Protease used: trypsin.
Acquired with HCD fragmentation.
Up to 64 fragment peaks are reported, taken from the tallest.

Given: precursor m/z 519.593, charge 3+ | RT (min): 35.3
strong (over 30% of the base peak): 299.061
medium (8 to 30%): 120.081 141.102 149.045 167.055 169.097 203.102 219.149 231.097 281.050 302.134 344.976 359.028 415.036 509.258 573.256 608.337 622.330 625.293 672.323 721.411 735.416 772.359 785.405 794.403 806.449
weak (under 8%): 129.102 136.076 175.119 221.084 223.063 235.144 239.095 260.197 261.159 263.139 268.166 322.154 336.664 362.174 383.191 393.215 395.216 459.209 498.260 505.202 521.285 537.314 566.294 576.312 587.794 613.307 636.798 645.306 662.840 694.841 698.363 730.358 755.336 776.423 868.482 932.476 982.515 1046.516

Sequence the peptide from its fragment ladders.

Precursor neutral mass is 1555.757 Da (m/z 519.593, charge state 3+).

The y series is read from the C-terminus and starts from water plus a proton (19.018):
y1 175.119: +156.101 = R
y2 322.154: +147.035 = M(+15.99)
y3 459.209: +137.055 = H
y4 573.256: +114.047 = N
y5 672.323: +99.067 = V
y6 785.405: +113.082 = L/I
y7 932.476: +147.071 = F
y8 1046.516: +114.040 = N
Gap from the last y ion to MH+: 510.25 = an unread stretch

b ions, from the N-terminus, starting at a proton (1.007):
b2 169.097: +168.090 = a gap, perhaps A + P
b3 268.166: +99.069 = V
b4 383.191: +115.025 = D
b(n) 625.293: +242.102 = a gap, perhaps N + Q
b(n) 772.359: +147.066 = F

Between the cleavages of b 383.191 and y 1046.516, by the precursor mass: 128.06 = a gap, perhaps Q, or A + G

Result: <gap 168.090>VD<gap 128.06>NFLVNHM[Oxidation]R, incomplete where a mass is shown. Mass does not tell L from I, so L stands for either.

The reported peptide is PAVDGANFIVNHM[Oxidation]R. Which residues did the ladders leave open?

168.090 = PA (calculated 168.090)
128.06 = GA (calculated 128.059)
Total: 1555.757 Da calculated, 1555.757 Da from the precursor.

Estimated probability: 0.99
Peak annotations: 120.081 is imm(F), 672.323 is y5, 169.097 is b2, 141.102 is a2, 573.256 is y4, 509.258 is y4-CH4SO, 625.293 is b7, 772.359 is b8, 721.411 is y6-CH4SO, 785.405 is y6, 645.306 is y11 2+, 383.191 is b4, 694.841 is y12 2+, 459.209 is y3, 868.482 is y7-CH4SO, 268.166 is b3, 175.119 is y1, 613.307 is y11-CH4SO 2+, 755.336 is b8-NH3, 395.216 is y3-CH4SO, 662.840 is y12-CH4SO 2+, 730.358 is y13 2+, 587.794 is y10 2+, 932.476 is y7, 322.154 is y2, 698.363 is y13-CH4SO 2+, 336.664 is y5 2+, 982.515 is y8-CH4SO, 1046.516 is y8, 636.798 is y11-NH3 2+, 498.260 is precursor-CH4SO 3+